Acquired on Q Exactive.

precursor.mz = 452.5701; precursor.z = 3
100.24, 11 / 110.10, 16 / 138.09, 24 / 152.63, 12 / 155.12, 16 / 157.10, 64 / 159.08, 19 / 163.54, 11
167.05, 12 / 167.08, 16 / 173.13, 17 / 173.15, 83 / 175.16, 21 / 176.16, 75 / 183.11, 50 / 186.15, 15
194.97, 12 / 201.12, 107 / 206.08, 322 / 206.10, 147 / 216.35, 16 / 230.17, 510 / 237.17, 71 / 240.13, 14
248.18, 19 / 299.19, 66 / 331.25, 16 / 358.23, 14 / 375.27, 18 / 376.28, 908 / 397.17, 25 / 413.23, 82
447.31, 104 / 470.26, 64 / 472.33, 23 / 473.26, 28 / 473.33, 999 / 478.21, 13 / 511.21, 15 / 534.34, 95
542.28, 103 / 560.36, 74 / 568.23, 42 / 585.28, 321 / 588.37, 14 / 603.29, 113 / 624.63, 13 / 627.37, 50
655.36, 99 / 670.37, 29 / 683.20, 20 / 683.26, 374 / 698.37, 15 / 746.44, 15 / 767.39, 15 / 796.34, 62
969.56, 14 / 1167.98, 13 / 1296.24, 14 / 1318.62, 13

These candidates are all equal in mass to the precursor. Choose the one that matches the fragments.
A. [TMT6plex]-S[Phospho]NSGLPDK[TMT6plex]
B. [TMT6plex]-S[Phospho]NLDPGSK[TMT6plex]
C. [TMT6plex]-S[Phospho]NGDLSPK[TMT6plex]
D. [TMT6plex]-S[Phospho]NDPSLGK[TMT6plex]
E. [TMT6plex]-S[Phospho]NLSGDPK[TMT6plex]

(C)
Matched b and y ion counts: 4 for A, 3 for B, 9 for C, 3 for D and 6 for E.

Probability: 99%
Fragment assignments: 376.28 (y1+); 473.33 (y2+); 237.17 (y2++); 560.36 (y3+); 397.17 (b1+); 511.21 (b2+); 568.23 (b3+); 683.26 (b4+); 796.34 (b5+); 413.23 (b2-H3PO4+); 470.26 (b3-H3PO4+); 585.28 (b4-H3PO4+); 698.37 (b5-H3PO4+); 173.13 (internal LS-CO); 183.11 (internal LS-H2O); 201.12 (internal LS); 230.17 (whole tag)